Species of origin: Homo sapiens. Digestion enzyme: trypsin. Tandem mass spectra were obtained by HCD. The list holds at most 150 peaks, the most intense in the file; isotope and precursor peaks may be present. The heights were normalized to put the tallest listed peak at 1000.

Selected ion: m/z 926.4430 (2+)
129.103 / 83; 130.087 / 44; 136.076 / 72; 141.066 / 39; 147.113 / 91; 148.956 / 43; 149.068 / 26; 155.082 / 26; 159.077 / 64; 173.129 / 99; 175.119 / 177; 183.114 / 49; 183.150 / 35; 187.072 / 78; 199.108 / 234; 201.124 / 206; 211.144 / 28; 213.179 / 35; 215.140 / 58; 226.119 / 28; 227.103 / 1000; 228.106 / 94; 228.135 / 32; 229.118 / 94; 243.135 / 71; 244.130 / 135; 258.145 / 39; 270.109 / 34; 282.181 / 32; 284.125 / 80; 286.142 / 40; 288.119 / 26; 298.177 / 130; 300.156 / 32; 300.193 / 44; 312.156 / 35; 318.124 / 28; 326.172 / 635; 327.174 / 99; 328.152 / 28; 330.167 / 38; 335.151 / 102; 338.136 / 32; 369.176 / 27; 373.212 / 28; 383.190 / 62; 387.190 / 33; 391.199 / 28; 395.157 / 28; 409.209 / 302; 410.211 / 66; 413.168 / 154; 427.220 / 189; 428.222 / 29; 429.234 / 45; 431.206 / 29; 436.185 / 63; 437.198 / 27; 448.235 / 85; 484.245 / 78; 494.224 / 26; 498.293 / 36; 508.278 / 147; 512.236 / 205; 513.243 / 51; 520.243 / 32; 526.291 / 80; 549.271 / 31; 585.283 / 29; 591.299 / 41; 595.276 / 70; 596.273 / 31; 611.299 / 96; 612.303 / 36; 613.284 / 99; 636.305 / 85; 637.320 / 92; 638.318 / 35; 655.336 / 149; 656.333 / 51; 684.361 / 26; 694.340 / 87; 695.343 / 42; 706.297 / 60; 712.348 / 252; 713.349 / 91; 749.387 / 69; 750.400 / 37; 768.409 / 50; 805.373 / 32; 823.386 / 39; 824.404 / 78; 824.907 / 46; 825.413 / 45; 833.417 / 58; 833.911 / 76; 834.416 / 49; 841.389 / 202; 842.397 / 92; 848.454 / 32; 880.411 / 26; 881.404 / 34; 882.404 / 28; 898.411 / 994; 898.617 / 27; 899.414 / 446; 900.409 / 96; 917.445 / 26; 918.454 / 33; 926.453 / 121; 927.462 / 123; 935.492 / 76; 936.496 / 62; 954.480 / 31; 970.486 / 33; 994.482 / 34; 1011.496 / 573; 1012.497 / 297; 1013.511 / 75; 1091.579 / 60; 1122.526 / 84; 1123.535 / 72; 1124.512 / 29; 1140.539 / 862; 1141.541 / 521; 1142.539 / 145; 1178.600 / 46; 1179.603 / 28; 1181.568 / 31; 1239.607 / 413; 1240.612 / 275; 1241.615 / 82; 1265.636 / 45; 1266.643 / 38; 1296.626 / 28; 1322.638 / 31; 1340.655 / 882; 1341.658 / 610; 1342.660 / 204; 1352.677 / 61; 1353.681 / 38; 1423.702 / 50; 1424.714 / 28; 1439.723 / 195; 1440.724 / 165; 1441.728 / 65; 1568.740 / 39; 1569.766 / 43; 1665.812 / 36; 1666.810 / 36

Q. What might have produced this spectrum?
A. GEPEVTVEIGETYLC[+57.0215]R [secure]

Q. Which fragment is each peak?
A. 175.119 [y1], 335.151 [y2], 448.235 [y3], 611.299 [y4], 898.411 [y7], 1239.607 [y10], 1340.655 [y11], 1439.723 [y12], 1665.812 [y14], 833.417 [y14^2], 187.072 [b2], 284.125 [b3], 413.168 [b4], 512.236 [b5], 613.284 [b6], 712.348 [b7], 841.389 [b8], 954.480 [b9], 1011.496 [b10], 1140.539 [b11], 318.124 [y2-NH3], 431.206 [y3-NH3], 1322.638 [y11-H2O], 824.404 [y14-H2O^2], 395.157 [b4-H2O], 494.224 [b5-H2O], 595.276 [b6-H2O], 694.340 [b7-H2O], 823.386 [b8-H2O], 1122.526 [b11-H2O], 159.077 [a2], 484.245 [a5], 684.361 [a7], 917.445 [precursor-H2O^2], 173.129 [internal VT-CO], 183.114 [internal VT-H2O], 199.108 [internal EP-CO], 201.124 [internal VT], 215.140 [internal EI-CO], 227.103 [internal EP], 229.118 [internal EV], 243.135 [internal EI], 270.109 [internal GET-H2O], 282.181 [internal VTV-H2O], 288.119 [internal GET], 300.156 [internal EIG], 300.193 [internal VTV], 312.156 [internal EVT-H2O], 326.172 [internal PEV], 330.167 [internal EVT], 427.220 [internal PEVT], 429.234 [internal EVTV], 526.291 [internal PEVTV], 136.076 [imm(Y)], 228.106 [internal EP+i], 327.174 [internal PEV+i], 428.222 [internal PEVT+i], 513.243 [b5+i], 612.303 [y4+i], 695.343 [b7-H2O+i], 713.349 [b7+i], 824.907 [y14-H2O^2+i], 825.413 [y14-H2O^2+2i], 842.397 [b8+i], 899.414 [y7+i], 900.409 [y7+2i], 1012.497 [b10+i], 1123.535 [b11-H2O+i], 1141.541 [b11+i], 1142.539 [b11+2i], 1240.612 [y10+i], 1241.615 [y10+2i], 1341.658 [y11+i], 1342.660 [y11+2i], 1440.724 [y12+i], 1441.728 [y12+2i], 1666.810 [y14+i]